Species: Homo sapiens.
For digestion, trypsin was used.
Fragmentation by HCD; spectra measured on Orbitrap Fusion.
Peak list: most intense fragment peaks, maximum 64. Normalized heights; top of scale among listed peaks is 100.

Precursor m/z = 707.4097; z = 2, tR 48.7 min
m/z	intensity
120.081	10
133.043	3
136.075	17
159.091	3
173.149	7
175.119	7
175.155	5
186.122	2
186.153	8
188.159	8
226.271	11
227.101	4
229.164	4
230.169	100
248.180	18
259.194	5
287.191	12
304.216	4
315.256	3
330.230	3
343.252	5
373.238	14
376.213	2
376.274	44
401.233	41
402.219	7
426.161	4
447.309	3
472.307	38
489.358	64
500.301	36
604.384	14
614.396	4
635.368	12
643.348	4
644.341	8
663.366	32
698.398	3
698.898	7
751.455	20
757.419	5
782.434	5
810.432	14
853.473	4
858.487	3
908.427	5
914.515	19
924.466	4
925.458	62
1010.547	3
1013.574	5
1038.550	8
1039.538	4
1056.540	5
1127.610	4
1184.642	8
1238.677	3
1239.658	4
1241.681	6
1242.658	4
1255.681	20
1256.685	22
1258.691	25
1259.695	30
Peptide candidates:
1) (tmt)-GNVYFDLK(tmt) | near certain
Chemical formula: C61[13C]8H106N12[15N]2O17
Explained intensity: 68%
Backbone bonds with an ion: 7 of 7
Protein match: Probable cysteine--tRNA ligase, mitochondrial (CARS2, Q9HA77)
Protein positions: 191-198
Organism: Homo sapiens
Peak assignments:
imm. F 120.081
imm. Y 136.075
cleaved tag 230.169
a1 259.194
b1 287.191
a2 373.238
y1 376.274
b2 401.233
a3 472.307
y2 489.358
b3 500.301
y3 604.384
a4 635.368
b4 663.366
precursor-H2O^2+ 698.398
precursor-NH3^2+ 698.898
y4 751.455
a5 782.434
b5 810.432
b6-NH3 908.427
y5 914.515
b6 925.458
a7 1010.547
y6 1013.574
b7 1038.550